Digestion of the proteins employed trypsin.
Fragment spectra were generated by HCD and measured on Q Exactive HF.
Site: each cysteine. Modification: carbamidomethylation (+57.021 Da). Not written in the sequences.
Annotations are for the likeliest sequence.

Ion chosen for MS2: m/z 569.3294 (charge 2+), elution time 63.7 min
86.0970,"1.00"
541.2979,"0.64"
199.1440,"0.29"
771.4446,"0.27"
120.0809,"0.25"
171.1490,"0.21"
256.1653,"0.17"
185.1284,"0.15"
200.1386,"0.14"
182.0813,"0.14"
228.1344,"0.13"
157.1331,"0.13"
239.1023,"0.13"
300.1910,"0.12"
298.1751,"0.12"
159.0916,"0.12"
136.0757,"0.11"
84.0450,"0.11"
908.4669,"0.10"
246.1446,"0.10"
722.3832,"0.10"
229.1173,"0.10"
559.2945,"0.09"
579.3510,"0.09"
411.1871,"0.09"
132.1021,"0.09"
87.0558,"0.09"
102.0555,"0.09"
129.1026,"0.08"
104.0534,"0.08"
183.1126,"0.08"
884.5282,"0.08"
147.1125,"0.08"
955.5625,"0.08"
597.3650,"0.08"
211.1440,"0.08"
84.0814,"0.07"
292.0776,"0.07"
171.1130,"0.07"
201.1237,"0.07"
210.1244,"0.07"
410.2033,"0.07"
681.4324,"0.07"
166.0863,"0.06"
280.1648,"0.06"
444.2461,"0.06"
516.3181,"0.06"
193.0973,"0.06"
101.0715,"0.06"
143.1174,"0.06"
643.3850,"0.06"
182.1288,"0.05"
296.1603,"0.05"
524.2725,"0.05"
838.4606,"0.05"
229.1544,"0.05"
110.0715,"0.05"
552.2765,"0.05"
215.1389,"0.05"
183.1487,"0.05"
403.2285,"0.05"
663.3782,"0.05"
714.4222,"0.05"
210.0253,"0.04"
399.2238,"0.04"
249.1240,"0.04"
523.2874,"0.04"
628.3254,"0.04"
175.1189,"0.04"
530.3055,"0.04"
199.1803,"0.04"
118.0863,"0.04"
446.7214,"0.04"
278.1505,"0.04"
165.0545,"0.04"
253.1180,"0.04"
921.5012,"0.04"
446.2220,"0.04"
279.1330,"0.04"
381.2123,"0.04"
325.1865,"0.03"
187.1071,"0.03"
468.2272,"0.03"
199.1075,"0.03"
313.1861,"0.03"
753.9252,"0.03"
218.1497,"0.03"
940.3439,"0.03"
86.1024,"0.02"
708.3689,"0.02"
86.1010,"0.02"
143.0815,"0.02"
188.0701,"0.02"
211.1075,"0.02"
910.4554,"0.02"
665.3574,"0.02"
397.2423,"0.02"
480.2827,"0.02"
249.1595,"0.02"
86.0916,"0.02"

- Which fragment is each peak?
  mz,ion
86.0970,imm. L/I
87.0558,imm. N
132.1021,y1
171.1490,a2
199.1440,b2
228.1344,y2-H2O
229.1173,y2-NH3
246.1446,y2
278.1505,int PPT-H2O
280.1648,int VTP-H2O
296.1603,int PPT
298.1751,int VTP
300.1910,b3
397.2423,b4
399.2238,int TPLS
410.2033,int PPTN
444.2461,y4
523.2874,y5-H2O
524.2725,y5-NH3
541.2979,y5
579.3510,b6-H2O
597.3650,b6
628.3254,y6
838.4606,y8
921.5012,y9-H2O

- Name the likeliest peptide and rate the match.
  VVTPLSPPTNL (0.99)

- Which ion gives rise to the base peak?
  At m/z 86.0970: imm. L/I, corresponding to the immonium ion of leucine or isoleucine.